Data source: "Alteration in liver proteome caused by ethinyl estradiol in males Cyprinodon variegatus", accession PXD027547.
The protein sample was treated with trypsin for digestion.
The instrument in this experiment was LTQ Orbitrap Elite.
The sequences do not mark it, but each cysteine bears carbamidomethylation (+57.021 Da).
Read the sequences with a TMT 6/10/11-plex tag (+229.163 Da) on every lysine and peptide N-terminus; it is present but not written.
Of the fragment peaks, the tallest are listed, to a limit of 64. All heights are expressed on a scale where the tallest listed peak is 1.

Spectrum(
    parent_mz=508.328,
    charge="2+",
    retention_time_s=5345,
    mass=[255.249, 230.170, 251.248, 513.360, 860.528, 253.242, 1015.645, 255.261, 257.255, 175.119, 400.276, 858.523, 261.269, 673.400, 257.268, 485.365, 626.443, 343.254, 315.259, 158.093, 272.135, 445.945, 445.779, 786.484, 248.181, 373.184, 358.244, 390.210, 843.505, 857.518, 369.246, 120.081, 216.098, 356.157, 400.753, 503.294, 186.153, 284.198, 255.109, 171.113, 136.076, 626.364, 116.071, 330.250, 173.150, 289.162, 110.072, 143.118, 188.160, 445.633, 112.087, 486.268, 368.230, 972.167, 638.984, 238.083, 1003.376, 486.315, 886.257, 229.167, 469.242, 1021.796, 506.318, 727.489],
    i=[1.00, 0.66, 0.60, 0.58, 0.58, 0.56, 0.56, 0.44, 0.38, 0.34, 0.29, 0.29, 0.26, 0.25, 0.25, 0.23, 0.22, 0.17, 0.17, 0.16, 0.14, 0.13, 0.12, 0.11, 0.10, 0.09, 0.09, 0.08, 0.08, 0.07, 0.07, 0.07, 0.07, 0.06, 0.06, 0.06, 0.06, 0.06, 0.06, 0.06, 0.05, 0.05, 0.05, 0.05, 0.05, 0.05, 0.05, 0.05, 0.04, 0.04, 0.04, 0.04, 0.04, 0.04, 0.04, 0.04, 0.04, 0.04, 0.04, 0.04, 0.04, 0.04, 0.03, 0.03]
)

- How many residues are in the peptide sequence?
  The peptide is 7 residues long.

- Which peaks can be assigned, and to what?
  m/z 175.119: y1 +R
m/z 289.162: y2 +N
m/z 390.210: y3 +T
m/z 503.294: y4 +I
m/z 673.400: y6 +GI
m/z 343.254: b1 +I
m/z 400.276: b2 +G
m/z 513.360: b3 +I
m/z 626.443: b4 +I
m/z 727.489: b5 +T
m/z 158.093: y1-NH3
m/z 272.135: y2-NH3
m/z 373.184: y3-NH3
m/z 486.268: y4-NH3
m/z 315.259: a1
m/z 485.365: a3
m/z 1015.645: prec
m/z 284.198: GII internal
m/z 112.087: imm(R-NH3)
m/z 230.170: cleaved tag

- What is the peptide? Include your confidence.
  IGIITNR 0.99

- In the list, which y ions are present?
  y1, y2, y3, y4 and y6.